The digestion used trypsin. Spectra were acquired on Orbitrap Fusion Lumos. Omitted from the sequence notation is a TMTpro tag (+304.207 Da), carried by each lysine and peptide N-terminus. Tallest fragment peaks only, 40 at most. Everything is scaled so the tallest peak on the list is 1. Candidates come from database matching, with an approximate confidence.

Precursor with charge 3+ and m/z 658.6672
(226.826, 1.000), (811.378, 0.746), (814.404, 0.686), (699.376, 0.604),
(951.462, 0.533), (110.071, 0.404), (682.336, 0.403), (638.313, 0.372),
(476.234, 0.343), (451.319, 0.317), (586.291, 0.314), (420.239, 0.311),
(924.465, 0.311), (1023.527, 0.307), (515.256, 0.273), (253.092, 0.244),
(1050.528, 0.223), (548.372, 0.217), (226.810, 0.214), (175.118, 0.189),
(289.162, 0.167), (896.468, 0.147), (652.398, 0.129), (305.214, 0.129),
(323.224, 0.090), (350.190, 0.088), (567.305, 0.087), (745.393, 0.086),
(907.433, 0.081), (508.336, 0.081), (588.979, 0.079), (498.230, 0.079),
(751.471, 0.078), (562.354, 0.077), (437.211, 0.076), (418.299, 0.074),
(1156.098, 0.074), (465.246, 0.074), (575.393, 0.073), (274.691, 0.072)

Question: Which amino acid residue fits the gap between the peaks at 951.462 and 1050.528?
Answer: Measured gap 99.066 versus residue mass 99.068: a match to valine (V).

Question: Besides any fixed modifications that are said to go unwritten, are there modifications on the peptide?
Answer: Yes. What should be reported: deamidation on N1.

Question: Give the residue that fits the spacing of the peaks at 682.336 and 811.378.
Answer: Delta = 129.042; match: glutamate (E) (residue mass 129.043).

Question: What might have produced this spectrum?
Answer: N(deam)FDEIVHDLAPENR
Posterior probability: 99%

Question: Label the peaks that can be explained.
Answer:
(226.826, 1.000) ?, (811.378, 0.746) b4, (814.404, 0.686) y7, (699.376, 0.604) y6,
(951.462, 0.533) y8, (110.071, 0.404) imm H, (682.336, 0.403) b3, (638.313, 0.372) b8^2,
(476.234, 0.343) y8^2, (451.319, 0.317) ?, (586.291, 0.314) y5, (420.239, 0.311) b1,
(924.465, 0.311) b5, (1023.527, 0.307) b6, (515.256, 0.273) y4, (253.092, 0.244) internal-HD,
(1050.528, 0.223) y9, (548.372, 0.217) ?, (226.810, 0.214) ?, (175.118, 0.189) y1,
(289.162, 0.167) y2, (896.468, 0.147) a5, (652.398, 0.129) ?, (305.214, 0.129) whole tag,
(323.224, 0.090) ?, (350.190, 0.088) y6^2, (567.305, 0.087) b2, (745.393, 0.086) ?,
(907.433, 0.081) b5-NH3, (508.336, 0.081) ?, (588.979, 0.079) ?, (498.230, 0.079) y4-NH3,
(751.471, 0.078) ?, (562.354, 0.077) ?, (437.211, 0.076) internal-HDLA, (418.299, 0.074) ?,
(1156.098, 0.074) ?, (465.246, 0.074) internal-IVHD, (575.393, 0.073) ?, (274.691, 0.072) ?